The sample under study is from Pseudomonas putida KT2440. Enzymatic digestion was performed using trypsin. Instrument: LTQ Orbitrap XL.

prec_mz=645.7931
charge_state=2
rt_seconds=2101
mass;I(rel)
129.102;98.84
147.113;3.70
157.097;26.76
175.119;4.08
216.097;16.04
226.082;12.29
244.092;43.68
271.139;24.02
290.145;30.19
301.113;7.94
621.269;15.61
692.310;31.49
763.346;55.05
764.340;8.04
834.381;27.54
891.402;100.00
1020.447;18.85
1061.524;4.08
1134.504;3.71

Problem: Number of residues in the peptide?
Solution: Peptide length = 13 residues.

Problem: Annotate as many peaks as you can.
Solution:
m/z 147.113: y1 +K
m/z 621.269: y5
m/z 692.310: y6 +A
m/z 763.346: y7 +A
m/z 834.381: y8 +A
m/z 891.402: y9 +G
m/z 1020.447: y10 +E
m/z 1134.504: y11 +N
m/z 157.097: b2 +GV
m/z 271.139: b3 +N
m/z 129.102: a2
m/z 216.097: int(NE-CO)
m/z 226.082: int(NE-H2O)
m/z 244.092: int(NE)
m/z 301.113: int(NEG)

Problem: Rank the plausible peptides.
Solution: GVNEGAAATDEEK, 99%

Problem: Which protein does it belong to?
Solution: Periplasmic chaperone PpiD (PP_2304, Q88KI6), residues 579 to 591.

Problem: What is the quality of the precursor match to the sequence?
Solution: The error is -1.5 ppm, given a calculated m/z of 645.7940.

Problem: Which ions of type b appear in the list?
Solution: b2 and b3.